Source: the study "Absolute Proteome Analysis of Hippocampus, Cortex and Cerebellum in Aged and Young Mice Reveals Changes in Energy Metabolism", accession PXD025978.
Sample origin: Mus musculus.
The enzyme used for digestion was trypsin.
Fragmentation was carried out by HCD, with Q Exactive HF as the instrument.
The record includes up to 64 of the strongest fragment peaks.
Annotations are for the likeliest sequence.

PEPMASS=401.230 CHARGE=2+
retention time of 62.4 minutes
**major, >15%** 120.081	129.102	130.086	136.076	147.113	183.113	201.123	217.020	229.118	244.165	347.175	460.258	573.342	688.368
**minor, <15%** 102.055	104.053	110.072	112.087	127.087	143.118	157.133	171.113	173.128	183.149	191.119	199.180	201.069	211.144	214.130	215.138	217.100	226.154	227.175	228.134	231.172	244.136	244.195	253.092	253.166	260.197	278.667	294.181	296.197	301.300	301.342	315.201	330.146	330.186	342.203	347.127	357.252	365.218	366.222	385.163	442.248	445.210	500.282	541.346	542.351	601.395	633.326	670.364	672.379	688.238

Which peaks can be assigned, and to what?
147.113 [y1], 244.165 [y2], 347.175 [y3], 460.258 [y4], 573.342 [y5], 688.368 [y6], 229.118 [b2], 342.203 [b3], 129.102 [y1-H2O], 130.086 [y1-NH3], 226.154 [y2-H2O], 330.146 [y3-NH3], 442.248 [y4-H2O], 670.364 [y6-H2O], 201.123 [a2], 199.180 [int(II-CO)], 201.069 [int(CP)], 217.100 [int(IC)], 227.175 [int(II)], 330.186 [int(IIC)], 445.210 [int(DIIC)]

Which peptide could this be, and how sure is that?
LDIICPK
Certainty: 0.99